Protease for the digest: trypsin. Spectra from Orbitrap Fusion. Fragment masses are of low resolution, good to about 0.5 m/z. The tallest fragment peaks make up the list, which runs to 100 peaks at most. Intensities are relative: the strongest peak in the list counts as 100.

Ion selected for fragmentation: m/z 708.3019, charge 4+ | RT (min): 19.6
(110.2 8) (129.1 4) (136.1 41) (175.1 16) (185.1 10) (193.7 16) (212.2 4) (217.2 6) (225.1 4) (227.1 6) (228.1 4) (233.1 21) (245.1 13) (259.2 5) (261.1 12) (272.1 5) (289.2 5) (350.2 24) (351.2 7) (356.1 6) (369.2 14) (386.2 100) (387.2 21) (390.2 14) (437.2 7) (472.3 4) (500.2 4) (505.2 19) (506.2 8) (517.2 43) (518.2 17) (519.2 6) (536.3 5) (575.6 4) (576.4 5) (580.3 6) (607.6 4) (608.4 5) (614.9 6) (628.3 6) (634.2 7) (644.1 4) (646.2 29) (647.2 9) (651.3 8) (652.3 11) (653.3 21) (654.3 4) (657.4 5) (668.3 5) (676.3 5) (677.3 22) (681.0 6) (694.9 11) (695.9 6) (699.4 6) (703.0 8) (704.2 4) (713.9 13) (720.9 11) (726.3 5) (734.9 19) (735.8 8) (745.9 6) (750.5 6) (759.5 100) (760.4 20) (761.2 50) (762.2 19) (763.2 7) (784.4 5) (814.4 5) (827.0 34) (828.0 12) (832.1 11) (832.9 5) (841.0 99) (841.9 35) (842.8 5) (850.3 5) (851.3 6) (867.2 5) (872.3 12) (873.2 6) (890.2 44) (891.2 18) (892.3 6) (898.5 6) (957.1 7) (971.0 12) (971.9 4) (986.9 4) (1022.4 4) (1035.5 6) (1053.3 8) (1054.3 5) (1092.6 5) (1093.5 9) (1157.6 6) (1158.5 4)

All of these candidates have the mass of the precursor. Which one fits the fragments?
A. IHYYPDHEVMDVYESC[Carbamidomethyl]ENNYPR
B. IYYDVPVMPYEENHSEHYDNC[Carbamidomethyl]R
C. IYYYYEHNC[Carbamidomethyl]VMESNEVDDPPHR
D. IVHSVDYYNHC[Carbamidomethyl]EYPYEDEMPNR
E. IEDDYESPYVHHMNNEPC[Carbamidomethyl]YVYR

Option D.

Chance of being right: 99%
Explained peaks: Imm-Y at 136.1 | y1 at 175.1 | a2 at 185.1 | y3²⁺ at 193.7 | y2-NH3 at 272.1 | y2 at 289.2 | b3 at 350.2 | b3+i at 351.2 | y3-NH3 at 369.2 | y3 at 386.2 | y3+i at 387.2 | b4 at 437.2 | y4-NH3 at 500.2 | y4 at 517.2 | b5 at 536.3 | y5-H2O at 628.3 | y5 at 646.2 | y5+i at 647.2 | b6 at 651.3 | b11²⁺ at 694.9 | b12²⁺ at 759.5 | y6 at 761.2 | y6+i at 762.2 | b7 at 814.4 | b13²⁺ at 841.0 | y7-H2O at 872.3 | y7-H2O+i at 873.2 | y7 at 890.2 | y7+i at 891.2 | b15²⁺ at 971.0 | b18²⁺ at 1157.6